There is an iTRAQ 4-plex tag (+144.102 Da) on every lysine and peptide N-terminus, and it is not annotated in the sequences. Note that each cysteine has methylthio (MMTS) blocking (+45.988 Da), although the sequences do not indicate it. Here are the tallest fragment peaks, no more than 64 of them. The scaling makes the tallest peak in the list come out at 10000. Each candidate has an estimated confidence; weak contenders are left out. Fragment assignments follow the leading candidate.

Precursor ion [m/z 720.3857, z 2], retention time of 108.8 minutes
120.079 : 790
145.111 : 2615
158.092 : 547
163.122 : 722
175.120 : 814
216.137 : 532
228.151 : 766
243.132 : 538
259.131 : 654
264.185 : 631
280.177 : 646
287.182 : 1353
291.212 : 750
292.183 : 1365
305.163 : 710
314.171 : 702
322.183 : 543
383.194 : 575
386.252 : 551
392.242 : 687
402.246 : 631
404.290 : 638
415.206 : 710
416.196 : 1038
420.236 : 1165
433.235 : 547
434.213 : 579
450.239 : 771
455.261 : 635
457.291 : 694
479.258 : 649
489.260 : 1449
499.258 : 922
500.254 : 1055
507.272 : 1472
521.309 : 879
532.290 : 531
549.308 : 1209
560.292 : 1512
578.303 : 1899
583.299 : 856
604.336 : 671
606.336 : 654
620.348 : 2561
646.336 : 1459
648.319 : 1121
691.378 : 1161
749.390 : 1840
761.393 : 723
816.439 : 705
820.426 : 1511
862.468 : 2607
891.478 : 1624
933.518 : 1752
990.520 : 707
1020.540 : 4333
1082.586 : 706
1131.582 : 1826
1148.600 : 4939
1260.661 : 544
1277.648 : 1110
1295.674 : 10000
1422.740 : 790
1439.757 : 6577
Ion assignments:
120.079 F immonium
158.092 y1-NH3
175.120 y1
243.132 int(LE)
264.185 a1
292.183 b1
305.163 y2-NH3
314.171 int(ALE)
322.183 y2
392.242 a2
420.236 b2
450.239 y3
489.260 b3-H2O
507.272 b3
532.290 y4-NH3
549.308 y4
560.292 b4-H2O
578.303 b4
620.348 y5
691.378 b5
749.390 y6
820.426 b6
862.468 y7
891.478 b7
933.518 y8
990.520 b8
1020.540 y9
1131.582 y10-NH3
1148.600 y10
First choice: FQSALEAVQFR - confident
Modifications: only the fixed ones | Formula: C63[13C]3H102N17[15N]O18 | Precursor error: -8.5 ppm | Cleavages seen: 10 of 10 | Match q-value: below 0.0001 | Protein's organism: Acidithiobacillus ferrooxidans | Residues the ladder does not order: none

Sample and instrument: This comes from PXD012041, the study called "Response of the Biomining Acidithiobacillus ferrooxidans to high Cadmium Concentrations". The sample was taken from Acidithiobacillus ferrooxidans ATCC 53993. Recorded for this sample: strain: ATCC 53993; material: cells; itraq mix: control (114), adapted to 100 mM CdSO4 (115), 60 min shock in 75 mM CdSO4 (116). Proteolytic enzyme: trypsin. The data come from TripleTOF 5600.